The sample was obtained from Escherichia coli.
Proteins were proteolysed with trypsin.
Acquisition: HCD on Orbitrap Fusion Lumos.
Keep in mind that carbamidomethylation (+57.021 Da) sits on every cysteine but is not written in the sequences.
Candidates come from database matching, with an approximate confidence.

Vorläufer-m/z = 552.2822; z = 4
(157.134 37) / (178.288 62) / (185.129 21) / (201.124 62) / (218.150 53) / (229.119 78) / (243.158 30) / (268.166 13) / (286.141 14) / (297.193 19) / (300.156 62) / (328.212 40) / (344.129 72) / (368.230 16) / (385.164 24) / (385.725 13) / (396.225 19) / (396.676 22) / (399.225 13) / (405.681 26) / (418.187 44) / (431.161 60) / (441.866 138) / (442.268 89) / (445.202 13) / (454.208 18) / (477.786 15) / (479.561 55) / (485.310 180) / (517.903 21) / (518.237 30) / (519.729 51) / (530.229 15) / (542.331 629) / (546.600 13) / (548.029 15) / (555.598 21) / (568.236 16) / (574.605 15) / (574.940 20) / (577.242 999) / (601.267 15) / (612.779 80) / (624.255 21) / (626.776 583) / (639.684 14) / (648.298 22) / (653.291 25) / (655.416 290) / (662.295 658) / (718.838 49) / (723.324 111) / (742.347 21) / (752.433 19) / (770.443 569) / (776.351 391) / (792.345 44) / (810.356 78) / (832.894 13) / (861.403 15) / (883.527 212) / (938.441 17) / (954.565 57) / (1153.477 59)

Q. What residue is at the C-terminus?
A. The residue is lysine (K).

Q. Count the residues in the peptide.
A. Residue count: 21.

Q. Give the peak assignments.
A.
ion	m/z
y2	218.150
y5	485.310
y5++	243.158
y6	542.331
y7	655.416
y7++	328.212
y8	770.443
y8++	385.725
y9	883.527
y9++	442.268
y10	954.565
y10++	477.786
b5	624.255
b6	723.324
b7	810.356
b7++	405.681
b8++	454.208
b9++	519.729
b10	1153.477
b10++	577.242
b10+++	385.164
b11++	626.776
b11+++	418.187
b12++	662.295
b12+++	441.866
b13++	718.838
b13+++	479.561
b14++	776.351
b14+++	517.903
b15++	832.894
b15+++	555.598
b16++	861.403
b16+++	574.605
b18++	938.441
y2-NH3	201.124
y8-H2O	752.433
b7-H2O	792.345
b7-H2O++	396.676
b8-H2O++	445.202
b10-H2O++	568.236
b12-H2O++	653.291
p-NH3++++	548.029
internal AL-CO	157.134
internal AL	185.129
internal LD	229.119
internal IGP	268.166
internal DVA	286.141
internal ALD	300.156
internal PMD	344.129
internal DVAL	399.225
internal SPMD	431.161
b14+++ isotope	518.237
b16+++ isotope	574.940

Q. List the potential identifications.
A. HYDHAVSPMDVALDIGPGLAK
P(correct): 0.99

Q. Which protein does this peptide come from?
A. Threonine--tRNA ligase (thrS, Q8XE27), residues 13 to 33.